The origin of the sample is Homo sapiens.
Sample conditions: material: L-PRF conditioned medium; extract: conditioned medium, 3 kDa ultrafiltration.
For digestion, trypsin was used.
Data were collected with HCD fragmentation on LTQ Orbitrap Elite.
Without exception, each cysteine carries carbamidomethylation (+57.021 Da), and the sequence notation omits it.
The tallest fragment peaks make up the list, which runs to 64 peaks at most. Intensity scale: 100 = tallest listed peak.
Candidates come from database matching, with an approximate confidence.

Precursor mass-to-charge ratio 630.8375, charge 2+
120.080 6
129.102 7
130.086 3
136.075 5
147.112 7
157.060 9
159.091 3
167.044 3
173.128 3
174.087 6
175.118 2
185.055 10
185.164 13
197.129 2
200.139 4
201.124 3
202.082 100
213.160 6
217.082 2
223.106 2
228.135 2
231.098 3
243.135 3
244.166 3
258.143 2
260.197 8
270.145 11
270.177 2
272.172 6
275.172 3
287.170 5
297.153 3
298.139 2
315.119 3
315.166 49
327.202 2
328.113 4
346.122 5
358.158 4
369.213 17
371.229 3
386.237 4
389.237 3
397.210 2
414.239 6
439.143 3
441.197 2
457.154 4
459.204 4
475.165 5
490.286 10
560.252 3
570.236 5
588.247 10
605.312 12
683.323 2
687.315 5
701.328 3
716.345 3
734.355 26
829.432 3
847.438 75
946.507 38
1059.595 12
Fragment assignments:
  202.082 b2
  847.438 y7
  315.166 b3
  946.507 y8
  734.355 y6
  185.164 LV-CO internal
  1059.595 y9
  605.312 y5
  490.286 y4
  185.055 b2-NH3
  260.197 y2
  147.112 y1
  129.102 y1-H2O
  213.160 LV internal
  174.087 a2
  346.122 EDT internal
  287.170 a3
  475.165 EDTE internal
  328.113 EDT-H2O internal
  200.139 NL-CO internal
  459.204 IEDT internal
  358.158 IED internal
  716.345 y6-H2O
  389.237 y3
  130.086 y1-NH3
  243.135 IE internal
  231.098 TE internal
  297.153 b3-H2O
  371.229 y3-H2O
  829.432 y7-H2O
  217.082 DT internal
  228.135 NL internal
  327.202 NLV internal
  397.210 b4-NH3
  298.139 b3-NH3
Possible identities:
1. SNLVIEDTELK (99%)
Mods: none; Molecular formula: C54H93N13O21; Theoretical neutral mass: 1259.6609 Da; Bonds covered: 9 of 10; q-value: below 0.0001; Source protein: Adenylyl cyclase-associated protein 1 (CAP1, Q01518); Residues: 338-348; Species: Homo sapiens; Precursor neutral mass: 1259.660 Da; Cleavage: one end was not made by the enzyme; Order not fixed by the main ion series: S1-N2